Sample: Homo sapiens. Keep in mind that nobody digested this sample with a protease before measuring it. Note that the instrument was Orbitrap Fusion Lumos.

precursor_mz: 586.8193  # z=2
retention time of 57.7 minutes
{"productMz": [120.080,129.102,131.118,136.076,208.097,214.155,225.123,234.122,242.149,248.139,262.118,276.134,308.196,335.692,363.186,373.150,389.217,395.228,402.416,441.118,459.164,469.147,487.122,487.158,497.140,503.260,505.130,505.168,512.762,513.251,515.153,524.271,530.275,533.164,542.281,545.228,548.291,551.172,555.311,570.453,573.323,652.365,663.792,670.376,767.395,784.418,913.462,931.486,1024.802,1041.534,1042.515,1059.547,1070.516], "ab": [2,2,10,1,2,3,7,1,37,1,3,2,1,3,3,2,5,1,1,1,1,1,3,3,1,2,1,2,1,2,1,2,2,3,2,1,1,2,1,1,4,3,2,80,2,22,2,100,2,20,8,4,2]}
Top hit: IQFNPPLSEK - confident, 99%
Mods: none
Calculated monoisotopic mass: 1171.6237 Da
Precursor mass error: +0.3 ppm
Cleavages seen: 6 of 9
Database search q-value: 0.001
Organism: Homo sapiens
Measured neutral mass: 1171.624 Da
Residues the ladder does not order: P6-L7, S8-K10
Annotation:
- y3, 363.186
- y5, 573.323
- y6, 670.376
- y6 2+, 335.692
- y7, 784.418
- y8, 931.486
- y9, 1059.547
- y9 2+, 530.275
- b2, 242.149
- b3, 389.217
- b4, 503.260
- y1-H2O, 129.102
- y5-H2O, 555.311
- y6-H2O, 652.365
- y7-NH3, 767.395
- y9-H2O, 1041.534
- y9-NH3, 1042.515
- b2-NH3, 225.123
- a2, 214.155
- int. FN-CO, 234.122
- int. QF-CO, 248.139
- int. FN, 262.118
- int. QF, 276.134
- int. PPL, 308.196
- int. PPLS, 395.228
- int. PPLSE, 524.271
- immonium F, 120.080